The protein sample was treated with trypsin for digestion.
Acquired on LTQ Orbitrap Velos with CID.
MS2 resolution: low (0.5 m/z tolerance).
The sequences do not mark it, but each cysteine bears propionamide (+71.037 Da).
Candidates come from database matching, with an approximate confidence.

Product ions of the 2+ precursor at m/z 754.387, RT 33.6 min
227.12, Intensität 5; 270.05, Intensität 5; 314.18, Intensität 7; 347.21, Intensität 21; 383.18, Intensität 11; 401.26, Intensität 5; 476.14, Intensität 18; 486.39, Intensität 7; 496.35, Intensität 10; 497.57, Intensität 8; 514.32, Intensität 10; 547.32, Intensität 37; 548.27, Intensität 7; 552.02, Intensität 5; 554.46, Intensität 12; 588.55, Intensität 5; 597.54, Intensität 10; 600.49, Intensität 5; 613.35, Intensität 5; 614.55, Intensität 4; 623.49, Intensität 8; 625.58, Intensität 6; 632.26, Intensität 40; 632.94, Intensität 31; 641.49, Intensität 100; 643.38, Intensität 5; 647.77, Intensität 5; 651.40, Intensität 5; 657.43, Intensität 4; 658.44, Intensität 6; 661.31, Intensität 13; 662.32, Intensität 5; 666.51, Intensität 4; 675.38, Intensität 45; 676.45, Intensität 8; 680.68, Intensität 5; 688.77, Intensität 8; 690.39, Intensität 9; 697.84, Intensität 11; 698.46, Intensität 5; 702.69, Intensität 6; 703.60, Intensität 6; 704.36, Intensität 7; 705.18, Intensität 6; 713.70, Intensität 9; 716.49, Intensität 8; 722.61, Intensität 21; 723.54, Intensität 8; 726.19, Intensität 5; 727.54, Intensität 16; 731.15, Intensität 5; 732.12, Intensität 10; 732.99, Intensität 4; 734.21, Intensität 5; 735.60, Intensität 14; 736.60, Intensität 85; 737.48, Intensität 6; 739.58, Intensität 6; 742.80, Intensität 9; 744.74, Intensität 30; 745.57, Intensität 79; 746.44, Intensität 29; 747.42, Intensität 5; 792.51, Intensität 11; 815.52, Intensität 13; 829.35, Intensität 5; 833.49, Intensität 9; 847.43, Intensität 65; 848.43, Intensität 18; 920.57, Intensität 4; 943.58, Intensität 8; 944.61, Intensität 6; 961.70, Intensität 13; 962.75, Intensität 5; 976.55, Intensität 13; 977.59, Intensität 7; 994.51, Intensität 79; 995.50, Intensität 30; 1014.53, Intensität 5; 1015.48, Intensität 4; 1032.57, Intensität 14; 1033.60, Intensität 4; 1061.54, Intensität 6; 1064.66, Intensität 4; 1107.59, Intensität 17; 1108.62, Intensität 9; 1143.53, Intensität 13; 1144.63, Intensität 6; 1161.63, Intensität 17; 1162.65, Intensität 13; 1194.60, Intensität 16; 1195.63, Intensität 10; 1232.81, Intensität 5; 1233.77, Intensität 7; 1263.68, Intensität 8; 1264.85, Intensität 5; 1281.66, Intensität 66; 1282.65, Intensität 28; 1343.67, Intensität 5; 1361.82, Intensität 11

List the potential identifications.
  LISSLM(ox)TAQAEAEK (very high, 99%)

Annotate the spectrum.
ion	m/z
b2	227.12
b3	314.18
y3	347.21
b4-H2O	383.18
b4	401.26
y4	476.14
a5	486.39
b5-H2O	496.35
b5	514.32
y5	547.32
y5 isotope	548.27
y10^2	554.46
y12^2	641.49
b6-H2O	643.38
y6-H2O	657.43
y6-NH3	658.44
b6	661.31
b6 isotope	662.32
y6	675.38
y6 isotope	676.45
y13^2	697.84
prec-H2O^2	745.57
y7	746.44
y7 isotope	747.42
b8-H2O	815.52
y8-H2O	829.35
b8	833.49
y8	847.43
y8 isotope	848.43
b9-H2O	943.58
y9-H2O	976.55
y9-H2O isotope	977.59
y9	994.51
y9 isotope	995.50
b10-H2O	1014.53
b10	1032.57
b10 isotope	1033.60
y10	1107.59
y10 isotope	1108.62
b11-H2O	1143.53
b11	1161.63
b11 isotope	1162.65
y11	1194.60
y11 isotope	1195.63
b12	1232.81
y12-H2O	1263.68
y12-H2O isotope	1264.85
y12	1281.66
y12 isotope	1282.65
b13-H2O	1343.67
b13	1361.82

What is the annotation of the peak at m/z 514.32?
The ion b5 gives the peak at m/z 514.32; it corresponds to the first 5 residues (LISSL), charge 1+.